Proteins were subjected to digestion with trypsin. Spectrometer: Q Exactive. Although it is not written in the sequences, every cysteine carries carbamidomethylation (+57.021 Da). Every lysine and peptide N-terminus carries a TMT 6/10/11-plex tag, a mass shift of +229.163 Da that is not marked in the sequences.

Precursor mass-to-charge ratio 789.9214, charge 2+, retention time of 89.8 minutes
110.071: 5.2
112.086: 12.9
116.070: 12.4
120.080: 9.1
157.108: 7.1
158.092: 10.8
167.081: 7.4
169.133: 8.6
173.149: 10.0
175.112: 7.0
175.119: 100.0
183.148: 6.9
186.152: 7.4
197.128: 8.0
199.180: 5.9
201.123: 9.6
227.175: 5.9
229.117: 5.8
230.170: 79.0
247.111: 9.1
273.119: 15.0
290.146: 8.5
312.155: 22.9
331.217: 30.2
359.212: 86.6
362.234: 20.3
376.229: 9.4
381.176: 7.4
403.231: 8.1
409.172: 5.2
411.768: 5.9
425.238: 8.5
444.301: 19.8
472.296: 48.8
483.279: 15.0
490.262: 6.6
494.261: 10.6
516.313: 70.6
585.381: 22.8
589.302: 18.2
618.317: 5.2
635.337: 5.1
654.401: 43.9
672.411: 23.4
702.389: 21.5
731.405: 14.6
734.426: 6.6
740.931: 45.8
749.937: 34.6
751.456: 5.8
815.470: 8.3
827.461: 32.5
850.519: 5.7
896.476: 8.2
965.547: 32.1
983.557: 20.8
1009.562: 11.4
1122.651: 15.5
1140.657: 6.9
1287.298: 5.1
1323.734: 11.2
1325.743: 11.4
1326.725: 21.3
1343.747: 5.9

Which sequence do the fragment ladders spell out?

The precursor ion (m/z 789.9214, charge 2+) has a neutral mass of 1577.828 Da.

y series, C-terminal residue first, counted from water plus a proton (19.018):
y1 175.119: +156.101 = R
y2 290.146: +115.027 = D
y3 403.231: +113.085 = L/I
y4 516.313: +113.082 = L/I
y ion 827.461: +311.148 = an unassigned stretch
Subtract the last y ion from the whole peptide (MH+): 751.37 = an unassigned stretch

In the b series, reading runs from the N-terminus and begins at a proton (1.007):
b1 359.212: +358.205 = E with the terminal +229.16
b2 472.296: +113.084 = L/I
b3 585.381: +113.085 = L/I

The complement of y 827.461 lies 167.00 from b 585.381: S(+79.97)

Result: ELLS(+79.97)[311.148 Da]LLDR, incomplete where a mass is shown. I and L are not distinguished.

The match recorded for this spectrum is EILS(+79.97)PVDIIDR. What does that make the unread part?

The gap of 311.148 is PVD, calculated 311.148.
Calculated mass 1577.827 Da; observed 1577.828 Da.

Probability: 99%
Assigned peaks:
175.119	y1
359.212	b1
230.170	cleaved tag
516.313	y4
472.296	b2
740.931	p-H3PO4++
654.401	b4-H3PO4
827.461	y7
965.547	b7-H3PO4
331.217	a1
312.155	internal PVD
585.381	b3
444.301	a2
1122.651	y10-H3PO4
273.119	y2-NH3
112.086	immonium R-NH3
1009.562	y9-H3PO4
158.092	y1-NH3
201.123	internal DI-CO
169.133	internal PV-CO
290.146	y2
425.238	internal PVDI
896.476	y8-H3PO4
403.231	y3
197.128	internal PV
157.108	y1-H2O
199.180	internal IL-CO
227.175	internal IL
751.456	b5-H3PO4
229.117	internal DI
850.519	b6-H3PO4